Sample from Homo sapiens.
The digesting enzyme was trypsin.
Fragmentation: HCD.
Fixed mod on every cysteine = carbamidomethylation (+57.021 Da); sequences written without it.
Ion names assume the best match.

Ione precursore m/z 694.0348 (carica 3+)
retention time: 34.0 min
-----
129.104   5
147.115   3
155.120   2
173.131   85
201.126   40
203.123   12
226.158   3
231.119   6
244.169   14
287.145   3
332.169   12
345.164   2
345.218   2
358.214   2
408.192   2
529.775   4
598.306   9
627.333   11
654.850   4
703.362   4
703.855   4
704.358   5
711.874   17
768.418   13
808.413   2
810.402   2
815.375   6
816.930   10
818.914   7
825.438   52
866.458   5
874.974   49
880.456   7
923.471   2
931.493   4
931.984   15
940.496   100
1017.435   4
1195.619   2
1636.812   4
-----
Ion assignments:
129.104  y1-H2O
147.115  y1
173.131  a2
201.126  b2
203.123  internal VM-CO
226.158  y2-H2O
231.119  internal VM
244.169  y2
332.169  b3
345.164  internal MVN
358.214  y3
529.775  y9^2
598.306  y10^2
627.333  y16^3
654.850  y11^2
703.362  y12-NH3^2
711.874  y12^2
768.418  y13^2
816.930  y14-NH3^2
825.438  y14^2
866.458  y15-NH3^2
874.974  y15^2
931.493  y16-H2O^2
931.984  y16-NH3^2
940.496  y16^2
1195.619  y10
Candidates, best first:
#1 TVMVNLNIHNRNTNTNPK (99%)
Theoretical neutral mass: 2079.0644 Da | Precursor mass error: +8.7 ppm | Protein's organism: Homo sapiens | Observed mass: 2079.083 Da